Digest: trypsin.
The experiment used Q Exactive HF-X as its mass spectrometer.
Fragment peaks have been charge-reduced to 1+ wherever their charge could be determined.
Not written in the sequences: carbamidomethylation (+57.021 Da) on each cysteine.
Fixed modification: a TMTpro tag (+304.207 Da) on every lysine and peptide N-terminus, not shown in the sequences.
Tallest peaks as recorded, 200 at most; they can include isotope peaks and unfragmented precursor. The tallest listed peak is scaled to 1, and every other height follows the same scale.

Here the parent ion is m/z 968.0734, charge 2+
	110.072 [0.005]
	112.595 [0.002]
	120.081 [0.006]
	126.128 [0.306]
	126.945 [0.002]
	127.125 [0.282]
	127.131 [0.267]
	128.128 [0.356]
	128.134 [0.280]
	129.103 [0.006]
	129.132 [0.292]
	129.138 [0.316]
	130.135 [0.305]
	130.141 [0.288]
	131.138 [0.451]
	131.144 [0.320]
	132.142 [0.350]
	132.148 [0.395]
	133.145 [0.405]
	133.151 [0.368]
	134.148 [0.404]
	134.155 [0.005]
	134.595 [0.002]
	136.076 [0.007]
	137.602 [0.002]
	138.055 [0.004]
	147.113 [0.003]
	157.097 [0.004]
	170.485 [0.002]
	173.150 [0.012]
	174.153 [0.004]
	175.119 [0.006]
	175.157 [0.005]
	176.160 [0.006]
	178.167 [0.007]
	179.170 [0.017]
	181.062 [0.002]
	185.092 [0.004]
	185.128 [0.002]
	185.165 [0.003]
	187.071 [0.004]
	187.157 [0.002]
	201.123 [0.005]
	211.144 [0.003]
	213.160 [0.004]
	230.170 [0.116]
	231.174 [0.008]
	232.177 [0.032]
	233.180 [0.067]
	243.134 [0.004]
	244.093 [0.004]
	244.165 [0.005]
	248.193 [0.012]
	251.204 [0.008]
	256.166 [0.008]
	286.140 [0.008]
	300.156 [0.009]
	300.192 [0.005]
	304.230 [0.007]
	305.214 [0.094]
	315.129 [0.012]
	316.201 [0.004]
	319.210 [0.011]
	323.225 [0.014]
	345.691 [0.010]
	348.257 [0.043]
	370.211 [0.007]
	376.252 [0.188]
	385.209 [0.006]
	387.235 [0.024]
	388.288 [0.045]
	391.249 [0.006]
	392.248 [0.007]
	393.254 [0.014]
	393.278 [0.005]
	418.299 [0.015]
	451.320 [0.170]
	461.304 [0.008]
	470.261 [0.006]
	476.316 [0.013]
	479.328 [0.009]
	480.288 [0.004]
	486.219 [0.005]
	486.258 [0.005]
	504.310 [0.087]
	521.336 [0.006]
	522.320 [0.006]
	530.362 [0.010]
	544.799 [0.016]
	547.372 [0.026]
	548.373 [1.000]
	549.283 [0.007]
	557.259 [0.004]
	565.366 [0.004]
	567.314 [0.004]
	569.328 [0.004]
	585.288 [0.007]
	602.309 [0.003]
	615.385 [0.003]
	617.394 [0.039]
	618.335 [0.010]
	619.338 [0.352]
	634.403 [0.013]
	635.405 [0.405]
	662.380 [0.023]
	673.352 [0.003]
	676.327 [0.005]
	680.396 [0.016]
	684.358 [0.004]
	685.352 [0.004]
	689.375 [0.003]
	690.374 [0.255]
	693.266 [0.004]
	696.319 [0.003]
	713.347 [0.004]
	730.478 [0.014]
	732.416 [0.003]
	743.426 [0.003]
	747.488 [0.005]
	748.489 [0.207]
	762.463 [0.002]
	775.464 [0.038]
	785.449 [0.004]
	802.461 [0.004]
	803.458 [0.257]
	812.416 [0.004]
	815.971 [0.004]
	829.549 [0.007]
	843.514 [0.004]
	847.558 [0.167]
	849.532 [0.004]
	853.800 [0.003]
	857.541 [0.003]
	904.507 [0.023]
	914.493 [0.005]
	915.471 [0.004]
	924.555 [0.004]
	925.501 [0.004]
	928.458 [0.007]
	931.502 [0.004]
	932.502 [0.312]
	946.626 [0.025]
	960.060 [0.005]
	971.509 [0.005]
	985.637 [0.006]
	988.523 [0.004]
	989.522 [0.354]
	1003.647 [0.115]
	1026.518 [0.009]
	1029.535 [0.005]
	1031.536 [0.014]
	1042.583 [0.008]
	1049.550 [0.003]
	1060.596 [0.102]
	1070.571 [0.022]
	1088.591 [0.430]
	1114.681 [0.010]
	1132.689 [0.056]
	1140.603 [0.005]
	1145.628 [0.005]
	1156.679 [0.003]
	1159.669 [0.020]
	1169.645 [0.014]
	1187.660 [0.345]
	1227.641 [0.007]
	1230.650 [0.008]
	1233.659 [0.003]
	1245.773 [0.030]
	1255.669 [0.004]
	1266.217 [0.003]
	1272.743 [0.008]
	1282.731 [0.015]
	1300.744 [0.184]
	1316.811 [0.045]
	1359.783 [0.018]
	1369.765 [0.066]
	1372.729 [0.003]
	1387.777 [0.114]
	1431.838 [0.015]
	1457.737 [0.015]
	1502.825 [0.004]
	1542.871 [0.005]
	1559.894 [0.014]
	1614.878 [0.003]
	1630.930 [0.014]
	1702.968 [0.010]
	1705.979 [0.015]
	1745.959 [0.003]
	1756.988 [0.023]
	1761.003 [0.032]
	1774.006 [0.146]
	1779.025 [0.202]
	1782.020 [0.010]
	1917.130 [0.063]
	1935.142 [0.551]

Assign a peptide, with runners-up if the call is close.
AQDALEGVVLSPK
Confidence: high

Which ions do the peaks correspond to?
- y(1), 451.320
- y(2), 548.373
- y(3), 635.405
- y(4), 748.489
- y(5), 847.558
- y(6), 946.626
- y(7), 1003.647
- y(8), 1132.689
- y(9), 1245.773
- y(10), 1316.811
- y(11), 1431.838
- y(12), 1559.894
- b(1), 376.252
- b(2), 504.310
- b(3), 619.338
- b(4), 690.374
- b(5), 803.458
- b(6), 932.502
- b(7), 989.522
- b(8), 1088.591
- b(9), 1187.660
- b(10), 1300.744
- b(11), 1387.777
- y(2)-H2O, 530.362
- y(3)-H2O, 617.394
- y(4)-H2O, 730.478
- y(5)-H2O, 829.549
- y(7)-H2O, 985.637
- y(8)-H2O, 1114.681
- y(12)-NH3, 1542.871
- b(3)-NH3, 602.309
- b(4)-NH3, 673.352
- b(5)-H2O, 785.449
- b(6)-H2O, 914.493
- b(6)-NH3, 915.471
- b(7)-H2O, 971.509
- b(8)-H2O, 1070.571
- b(9)-H2O, 1169.645
- b(10)-H2O, 1282.731
- b(11)-H2O, 1369.765
- a(1), 348.257
- a(2), 476.316
- a(4), 662.380
- a(5), 775.464
- a(6), 904.507
- a(8), 1060.596
- a(9), 1159.669
- a(10), 1272.743
- a(11), 1359.783
- precursor, 1935.142
- GV-CO internal, 129.103
- GV internal, 157.097
- SP internal, 185.092
- AL internal, 185.128
- VL-CO internal, 185.165
- DA internal, 187.071
- LS internal, 201.123
- VL internal, 213.160
- LE internal, 243.134
- QD internal, 244.093
- GVV internal, 256.166
- EGV internal, 286.140
- DAL internal, 300.156
- VLS internal, 300.192
- QDA internal, 315.129
- EGVV internal, 385.209
- cleaved tag, 305.214
- tag reporter, 126.128
- tag reporter, 127.125
- tag reporter, 127.131
- tag reporter, 128.128
- tag reporter, 128.134
- tag reporter, 129.132
- tag reporter, 129.138
- tag reporter, 130.135
- tag reporter, 130.141
- tag reporter, 131.138
- tag reporter, 131.144
- tag reporter, 132.142
- tag reporter, 132.148
- tag reporter, 133.145
- tag reporter, 133.151
- tag reporter, 134.148
- tag reporter, 134.155

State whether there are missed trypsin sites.
It has none.

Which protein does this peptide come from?
ATPase family AAA domain-containing protein 3A (ATAD3A, A0A9F5ILT0), residues 143 to 155.